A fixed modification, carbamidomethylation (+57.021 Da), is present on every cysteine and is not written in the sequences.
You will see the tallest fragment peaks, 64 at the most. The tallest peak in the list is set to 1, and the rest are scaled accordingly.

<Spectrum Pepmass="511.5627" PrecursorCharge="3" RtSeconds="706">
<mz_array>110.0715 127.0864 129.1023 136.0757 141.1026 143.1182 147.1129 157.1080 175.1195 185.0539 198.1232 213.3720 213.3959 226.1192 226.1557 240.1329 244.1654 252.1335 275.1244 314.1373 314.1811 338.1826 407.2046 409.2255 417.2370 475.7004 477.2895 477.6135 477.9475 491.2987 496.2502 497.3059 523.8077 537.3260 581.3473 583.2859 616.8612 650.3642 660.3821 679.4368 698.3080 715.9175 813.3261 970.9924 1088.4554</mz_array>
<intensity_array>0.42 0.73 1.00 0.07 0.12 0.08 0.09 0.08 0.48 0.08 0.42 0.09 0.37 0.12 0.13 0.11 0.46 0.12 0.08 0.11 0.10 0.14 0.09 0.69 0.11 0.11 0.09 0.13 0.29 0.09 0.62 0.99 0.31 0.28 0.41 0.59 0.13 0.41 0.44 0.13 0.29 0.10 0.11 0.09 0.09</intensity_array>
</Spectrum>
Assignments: y1 = 175.1195 | y2 = 338.1826 | y3 = 409.2255 | y4 = 496.2502 | y5 = 583.2859 | y6 = 698.3080 | y7 = 813.3261 | y10 = 1088.4554 | b9 2+ = 475.7004 | y1-H2O = 157.1080 | a2 = 143.1182 | Imm-H = 110.0715 | Imm-Y = 136.0757
Plausible peptides:
- LGHHSTSDDSSAYR (prob. 99%)
Elemental formula: C62H93N21O25
Intensity explained: 31%
Cleavages seen: 8 of 13
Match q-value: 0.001
Measured neutral mass: 1531.666 Da
Order not shown by the fragments: L1-H4, S5-S7

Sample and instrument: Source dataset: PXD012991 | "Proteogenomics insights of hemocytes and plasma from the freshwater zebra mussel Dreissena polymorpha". Sampled organism(s): Dreissena polymorpha. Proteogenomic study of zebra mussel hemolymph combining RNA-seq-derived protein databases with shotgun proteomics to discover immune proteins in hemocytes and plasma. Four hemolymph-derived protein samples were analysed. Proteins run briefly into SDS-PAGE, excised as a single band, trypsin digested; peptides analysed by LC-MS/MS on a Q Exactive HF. Digestion: trypsin.